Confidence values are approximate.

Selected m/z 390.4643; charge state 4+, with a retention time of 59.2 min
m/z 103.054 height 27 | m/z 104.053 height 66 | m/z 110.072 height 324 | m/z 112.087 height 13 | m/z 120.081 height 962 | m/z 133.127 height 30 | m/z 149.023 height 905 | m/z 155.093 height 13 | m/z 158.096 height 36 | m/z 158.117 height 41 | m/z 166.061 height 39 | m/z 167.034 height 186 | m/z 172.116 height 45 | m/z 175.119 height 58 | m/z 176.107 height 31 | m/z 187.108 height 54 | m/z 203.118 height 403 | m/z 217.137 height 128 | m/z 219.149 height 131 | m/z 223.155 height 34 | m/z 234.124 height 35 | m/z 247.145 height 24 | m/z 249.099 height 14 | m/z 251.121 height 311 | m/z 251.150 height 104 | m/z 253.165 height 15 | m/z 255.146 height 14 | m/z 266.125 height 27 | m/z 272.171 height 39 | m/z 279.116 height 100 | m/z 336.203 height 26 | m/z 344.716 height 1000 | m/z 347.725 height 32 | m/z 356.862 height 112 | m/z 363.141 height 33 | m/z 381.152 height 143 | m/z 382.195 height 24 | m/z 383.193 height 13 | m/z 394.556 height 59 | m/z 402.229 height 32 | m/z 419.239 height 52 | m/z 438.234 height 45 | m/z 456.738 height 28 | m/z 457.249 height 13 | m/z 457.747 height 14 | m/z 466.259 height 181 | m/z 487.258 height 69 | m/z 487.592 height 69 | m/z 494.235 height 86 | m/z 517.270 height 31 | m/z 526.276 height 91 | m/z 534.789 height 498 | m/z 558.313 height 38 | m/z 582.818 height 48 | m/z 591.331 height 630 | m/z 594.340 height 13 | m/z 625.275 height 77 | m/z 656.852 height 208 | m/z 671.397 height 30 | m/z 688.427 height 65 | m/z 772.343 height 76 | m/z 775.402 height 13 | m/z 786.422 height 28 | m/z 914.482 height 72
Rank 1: VFMLHQDLRFPR, 99%
Elemental formula: C72H111N21O16S
From protein: Histone-lysine N-methyltransferase EHMT2 (EHMT2, Q96KQ7)
Position in protein: 1124-1135
Residues the ladder does not order: L8-R9
Interpreted peaks: y(1) at 175.12 | y(2) at 272.17 | y(3) at 419.24 | y(5) at 688.43 | y(5) 2+ at 344.72 | y(6) 2+ at 402.23 | y(7) 2+ at 466.26 | y(8) 2+ at 534.79 | y(8) 3+ at 356.86 | y(9) 2+ at 591.33 | y(9) 3+ at 394.56 | y(10) 2+ at 656.85 | y(10) 3+ at 438.23 | y(11) 3+ at 487.26 | b(2) at 247.15 | y(2)-NH3 at 255.15 | y(4)-NH3 at 558.31 | y(5)-NH3 at 671.40 | y(5)-NH3 2+ at 336.20 | y(6)-NH3 at 786.42 | y(7)-NH3 at 914.48 | y(7)-H2O 2+ at 457.25 | y(7)-NH3 2+ at 457.75 | y(8)-NH3 2+ at 526.28 | y(9)-NH3 2+ at 582.82 | a(2) at 219.15 | internal LH-CO at 223.16 | internal FM-CO at 251.12 | internal LH at 251.15 | internal HQ at 266.13 | internal FM at 279.12 | internal HQD at 381.15 | internal LHQD at 494.24 | imm(M) at 104.05 | imm(H) at 110.07 | imm(R-NH3) at 112.09 | imm(F) at 120.08 | y(11) 3+ iso1 at 487.59

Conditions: The analysed material came from Homo sapiens. Recorded for this sample: extract: whole proteome; method: triplex SILAC (light/medium/heavy), basic reversed-phase fractionation, Q Exactive; silac mix: light DMSO, medium lenalidomide 1 uM, heavy lenalidomide 10 uM; fraction: 06. The enzyme used for digestion was trypsin. Fragmentation was carried out by HCD.